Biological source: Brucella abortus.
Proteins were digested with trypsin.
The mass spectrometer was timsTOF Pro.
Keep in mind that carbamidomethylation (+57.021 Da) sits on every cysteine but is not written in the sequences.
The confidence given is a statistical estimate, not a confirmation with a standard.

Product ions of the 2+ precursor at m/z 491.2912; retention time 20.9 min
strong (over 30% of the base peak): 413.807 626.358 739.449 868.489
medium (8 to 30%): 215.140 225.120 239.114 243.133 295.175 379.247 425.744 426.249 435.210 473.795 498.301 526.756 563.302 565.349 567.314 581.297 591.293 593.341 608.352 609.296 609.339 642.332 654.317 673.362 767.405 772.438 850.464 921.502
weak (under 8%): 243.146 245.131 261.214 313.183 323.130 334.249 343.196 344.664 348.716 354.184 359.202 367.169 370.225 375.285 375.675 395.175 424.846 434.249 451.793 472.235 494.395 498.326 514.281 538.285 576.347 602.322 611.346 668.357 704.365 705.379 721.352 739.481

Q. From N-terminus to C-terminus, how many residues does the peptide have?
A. 8 residues.

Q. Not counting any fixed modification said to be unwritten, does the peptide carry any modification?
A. Negative.

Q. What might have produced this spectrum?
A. LELQTHLK
Probability: 98%

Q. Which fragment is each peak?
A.
215.140 → a2
225.120 → b2-H2O
239.114 → int. TH
243.133 → b2
343.196 → int. LQT
367.169 → int. QTH
370.225 → y6++
379.247 → y3-H2O
425.744 → y7-H2O++
498.301 → y4
567.314 → b5-H2O
608.352 → y5-H2O
609.339 → y5-NH3
626.358 → y5
704.365 → b6-H2O
739.449 → y6
850.464 → y7-H2O
868.489 → y7